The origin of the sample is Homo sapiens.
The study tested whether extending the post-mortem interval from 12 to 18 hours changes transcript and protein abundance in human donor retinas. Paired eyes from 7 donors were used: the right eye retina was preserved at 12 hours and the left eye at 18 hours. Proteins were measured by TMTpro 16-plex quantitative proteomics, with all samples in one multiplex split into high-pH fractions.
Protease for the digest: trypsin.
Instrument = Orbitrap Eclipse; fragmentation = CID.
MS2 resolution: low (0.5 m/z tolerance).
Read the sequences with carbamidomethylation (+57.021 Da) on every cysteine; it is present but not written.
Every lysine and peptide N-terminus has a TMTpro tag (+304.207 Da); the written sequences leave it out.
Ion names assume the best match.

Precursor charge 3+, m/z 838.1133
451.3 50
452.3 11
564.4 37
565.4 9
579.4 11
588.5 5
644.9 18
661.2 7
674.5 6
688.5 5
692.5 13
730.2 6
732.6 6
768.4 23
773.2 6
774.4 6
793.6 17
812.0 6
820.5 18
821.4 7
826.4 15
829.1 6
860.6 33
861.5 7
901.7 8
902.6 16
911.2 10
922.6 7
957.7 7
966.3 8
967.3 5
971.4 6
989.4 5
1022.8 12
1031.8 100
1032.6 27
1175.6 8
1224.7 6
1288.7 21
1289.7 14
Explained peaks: {"451.3": "y1 +K", "564.4": "y2 +L", "692.5": "y3 +Q", "793.6": "y4 +T", "922.6": "y5 +E", "1224.7": "y8 +STN", "989.4": "b6", "1175.6": "b7 +W", "1288.7": "b8 +I", "644.9": "b8++", "688.5": "b9++ +S", "860.6": "b12++ +TNE", "911.2": "b13++ +T", "1031.8": "b15++ +QL", "674.5": "y3-H2O", "902.6": "b5 or b13-NH3++", "1022.8": "b15-H2O++ or y15-NH3++", "565.4": "y2 M+1", "1289.7": "b8 M+1"}
Best candidate: FSEFSSWISTNETQLK (confident)
Precursor error: +1.5 ppm
Protein match: Nesprin-1 (SYNE1, Q8NF91)
Location: 1133-1148
Precursor neutral mass: 2511.318 Da
Residues the ladder does not order: F1-S6, T10-N11